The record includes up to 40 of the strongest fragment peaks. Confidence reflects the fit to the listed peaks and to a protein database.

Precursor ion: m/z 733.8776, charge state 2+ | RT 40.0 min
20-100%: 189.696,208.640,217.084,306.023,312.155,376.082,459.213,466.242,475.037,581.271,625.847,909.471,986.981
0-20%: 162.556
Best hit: DTIEVSKLN[Deamidated]GAYR
Match probability: 90%
Other possibilities: none
Modifications: deamidation on N9; Molecular formula: C63H103N17O23; Calculated monoisotopic mass: 1465.7413 Da; Error: -0.4 ppm; Intensity explained: 61%; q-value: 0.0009; Protein match: Prolow-density lipoprotein receptor-related protein 1 (LRP1, Q07954); Residues: 3124-3136; Order taken from the database: D1-T2, I3-E4, S6-L8, G10-R13
Identified fragments:
466.242: y4
581.271: y5
909.471: y8
625.847: y11++
217.084: b2
459.213: b4
312.155: b3-H2O

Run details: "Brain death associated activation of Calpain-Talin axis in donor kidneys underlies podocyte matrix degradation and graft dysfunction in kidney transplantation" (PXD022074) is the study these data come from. Material from Homo sapiens was analysed. Sample details: run type: fraction series; material: kidney cortex biopsy, pooled; fraction: gel slice 01. Protease: trypsin. Instrument: Q Exactive HF.